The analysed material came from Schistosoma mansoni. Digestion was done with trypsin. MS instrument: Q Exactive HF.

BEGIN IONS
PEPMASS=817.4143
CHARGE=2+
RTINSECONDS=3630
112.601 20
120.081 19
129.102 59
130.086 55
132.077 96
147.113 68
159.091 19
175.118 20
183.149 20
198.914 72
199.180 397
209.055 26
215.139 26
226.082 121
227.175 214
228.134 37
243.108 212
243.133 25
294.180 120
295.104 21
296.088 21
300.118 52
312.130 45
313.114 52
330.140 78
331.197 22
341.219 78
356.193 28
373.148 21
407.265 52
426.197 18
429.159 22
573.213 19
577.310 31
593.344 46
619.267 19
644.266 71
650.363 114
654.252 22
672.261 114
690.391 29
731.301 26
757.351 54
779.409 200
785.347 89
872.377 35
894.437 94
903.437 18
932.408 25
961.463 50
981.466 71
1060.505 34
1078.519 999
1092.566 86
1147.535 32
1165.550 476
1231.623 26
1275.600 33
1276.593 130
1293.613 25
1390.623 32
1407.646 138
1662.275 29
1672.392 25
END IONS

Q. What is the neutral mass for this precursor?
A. Evaluating 2 × (m/z − 1.00728) gives 1632.814 Da.

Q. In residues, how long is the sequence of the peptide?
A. 14 residues in total.

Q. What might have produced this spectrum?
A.
1. IINQSPSDEGWLFK, very high

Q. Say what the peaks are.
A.
* 147.113 = y1
* 294.180 = y2
* 407.265 = y3
* 593.344 = y4
* 650.363 = y5
* 779.409 = y6
* 894.437 = y7
* 981.466 = y8
* 1078.519 = y9
* 1165.550 = y10
* 1293.613 = y11
* 1407.646 = y12
* 227.175 = b2
* 341.219 = b3
* 129.102 = y1-H2O
* 130.086 = y1-NH3
* 1060.505 = y9-H2O
* 1147.535 = y10-H2O
* 1275.600 = y11-H2O
* 1276.593 = y11-NH3
* 1390.623 = y12-NH3
* 199.180 = a2
* 228.134 = int. IN
* 243.108 = int. NQ
* 300.118 = int. PSD
* 312.130 = int. NQS-H2O
* 330.140 = int. NQS
* 356.193 = int. INQ
* 373.148 = int. EGW
* 429.159 = int. PSDE
* 672.261 = int. PSDEGW
* 120.081 = imm F
* 159.091 = imm W

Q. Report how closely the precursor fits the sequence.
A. The error is -0.4 ppm relative to the theoretical m/z of 817.4147.

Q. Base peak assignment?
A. The peak at m/z 1078.519 is the ion y9, which here means the last 9 residues (PSDEGWLFK), charge 1+.